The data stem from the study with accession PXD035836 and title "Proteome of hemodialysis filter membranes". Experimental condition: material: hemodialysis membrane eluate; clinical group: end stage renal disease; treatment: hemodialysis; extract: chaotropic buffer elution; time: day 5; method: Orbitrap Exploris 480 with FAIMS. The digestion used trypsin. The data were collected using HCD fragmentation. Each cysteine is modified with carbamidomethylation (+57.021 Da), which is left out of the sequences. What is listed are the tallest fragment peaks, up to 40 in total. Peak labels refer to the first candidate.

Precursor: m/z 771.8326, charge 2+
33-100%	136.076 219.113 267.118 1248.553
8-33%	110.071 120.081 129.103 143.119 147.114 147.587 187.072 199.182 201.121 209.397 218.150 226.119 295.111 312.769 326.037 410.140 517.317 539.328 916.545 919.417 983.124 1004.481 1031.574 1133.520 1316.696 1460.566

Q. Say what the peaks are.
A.
129.10 → y1-H2O
136.08 → imm. Y
147.11 → y1
187.07 → internal-GE
201.12 → y2-NH3
218.15 → y2
267.12 → a2
295.11 → b2
410.14 → b3
517.32 → y4
1004.48 → y8
1133.52 → y9
1248.55 → y10

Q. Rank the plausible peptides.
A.
1. YMDEDGEWWIAK (0.99)

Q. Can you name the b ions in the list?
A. b2 and b3.

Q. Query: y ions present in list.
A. y1, y2, y4, y8, y9 and y10.

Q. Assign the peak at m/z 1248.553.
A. Assignment for m/z 1248.553: y10, i.e. the last 10 residues (DEDGEWWIAK), charge 1+.

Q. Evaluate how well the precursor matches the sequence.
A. The calculated value is m/z 771.8321, and the resulting error is +0.6 ppm.